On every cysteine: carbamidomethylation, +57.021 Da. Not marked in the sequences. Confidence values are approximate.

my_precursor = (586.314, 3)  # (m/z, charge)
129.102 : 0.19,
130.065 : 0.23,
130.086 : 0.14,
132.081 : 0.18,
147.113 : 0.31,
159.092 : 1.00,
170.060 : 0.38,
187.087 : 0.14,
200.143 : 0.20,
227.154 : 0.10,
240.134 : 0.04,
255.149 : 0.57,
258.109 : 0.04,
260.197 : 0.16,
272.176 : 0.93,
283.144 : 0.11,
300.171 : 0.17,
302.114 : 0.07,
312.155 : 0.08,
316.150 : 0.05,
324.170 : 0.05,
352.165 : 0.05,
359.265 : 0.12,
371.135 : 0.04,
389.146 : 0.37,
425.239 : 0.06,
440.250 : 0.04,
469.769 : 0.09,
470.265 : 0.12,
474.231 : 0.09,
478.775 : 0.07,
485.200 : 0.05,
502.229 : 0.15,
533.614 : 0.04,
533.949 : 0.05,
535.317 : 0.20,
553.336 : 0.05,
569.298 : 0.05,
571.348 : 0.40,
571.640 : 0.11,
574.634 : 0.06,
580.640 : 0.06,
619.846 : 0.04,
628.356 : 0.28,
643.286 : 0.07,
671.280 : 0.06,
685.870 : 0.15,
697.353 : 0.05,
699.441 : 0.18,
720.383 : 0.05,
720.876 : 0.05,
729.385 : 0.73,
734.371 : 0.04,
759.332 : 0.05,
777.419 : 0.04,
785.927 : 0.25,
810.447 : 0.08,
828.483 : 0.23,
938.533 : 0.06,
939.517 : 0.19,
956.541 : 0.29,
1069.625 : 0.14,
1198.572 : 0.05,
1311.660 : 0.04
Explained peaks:
m/z 129.102: y_1-18
m/z 130.086: y_1-17
m/z 147.113: y_1
m/z 159.092: W immonium
m/z 258.109: internal-QE
m/z 260.197: y_2
m/z 272.176: a_2
m/z 300.171: b_2
m/z 302.114: internal-DW
m/z 312.155: internal-PDV
m/z 316.150: internal-LSD
m/z 359.265: y_3
m/z 371.135: internal-SDW-18
m/z 389.146: internal-SDW
m/z 425.239: internal-PDVI
m/z 440.250: internal-KPDV
m/z 469.769: y_8-18^2+
m/z 470.265: y_8-17^2+
m/z 474.231: a_4
m/z 478.775: y_8^2+
m/z 502.229: b_4
m/z 535.317: y_9^2+
m/z 553.336: y_5-18
m/z 571.348: y_5
m/z 580.640: precursor-17^3+
m/z 619.846: y_10-17^2+
m/z 628.356: y_10^2+
m/z 685.870: y_11^2+
m/z 699.441: y_6
m/z 720.383: y_12-18^2+
m/z 720.876: y_12-17^2+
m/z 729.385: y_12^2+
m/z 777.419: y_13-17^2+
m/z 785.927: y_13^2+
m/z 828.483: y_7
m/z 938.533: y_8-18
m/z 939.517: y_8-17
m/z 956.541: y_8
m/z 1069.625: y_9
Proposed sequence: WLSDWIQEKPDVIK
Certainty: 99%
Close rivals: none
PTMs: none | Explained intensity: 73% | Observed mass: 1755.920 Da | Order not shown by the fragments: P10-D11

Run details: Sample details: run type: standard. Tandem mass spectra were obtained by HCD. Sample: chemically synthesised peptides.